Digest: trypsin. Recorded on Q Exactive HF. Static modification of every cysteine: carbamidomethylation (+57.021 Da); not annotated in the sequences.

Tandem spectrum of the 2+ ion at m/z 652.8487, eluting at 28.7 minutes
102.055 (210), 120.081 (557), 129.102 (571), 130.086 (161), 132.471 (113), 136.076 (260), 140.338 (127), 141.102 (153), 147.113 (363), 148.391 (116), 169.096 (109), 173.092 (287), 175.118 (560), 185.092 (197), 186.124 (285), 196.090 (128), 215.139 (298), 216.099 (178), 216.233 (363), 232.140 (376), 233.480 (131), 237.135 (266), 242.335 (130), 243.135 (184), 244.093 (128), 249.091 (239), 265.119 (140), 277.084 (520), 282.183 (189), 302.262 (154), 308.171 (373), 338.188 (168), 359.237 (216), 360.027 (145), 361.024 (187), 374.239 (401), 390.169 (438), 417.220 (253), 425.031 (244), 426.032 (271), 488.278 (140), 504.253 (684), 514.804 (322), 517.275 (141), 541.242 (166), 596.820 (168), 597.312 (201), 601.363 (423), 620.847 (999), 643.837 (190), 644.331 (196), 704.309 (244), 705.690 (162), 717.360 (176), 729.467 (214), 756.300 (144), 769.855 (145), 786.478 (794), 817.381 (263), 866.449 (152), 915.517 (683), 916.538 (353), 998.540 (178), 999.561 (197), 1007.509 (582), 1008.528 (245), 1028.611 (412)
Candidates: {"M[Oxidation]ELEGKLEALR": 0.99}
PTMs: oxidation on M1 | Formula: C55H97N15O19S | Calculated monoisotopic mass: 1303.6806 Da | Mass error: +1.7 ppm | Share of listed intensity explained: 35% | Bonds covered: 8 of 10 | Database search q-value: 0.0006 | Observed mass: 1303.683 Da | Order taken from the database: M1-E2, A9-L10
Peak annotations:
  620.85 prec-CH4SO++
  786.48 y(7)
  915.52 y(8)
  175.12 y(1)
  277.08 b(2)
  390.17 b(3)
  601.36 y(5)
  1028.61 y(9)
  514.80 y(9)++
  249.09 a(2)
  359.24 y(3)
  729.47 y(6)
  102.06 immonium E
  644.33 prec-NH3++
  643.84 prec-H2O++
  488.28 y(4)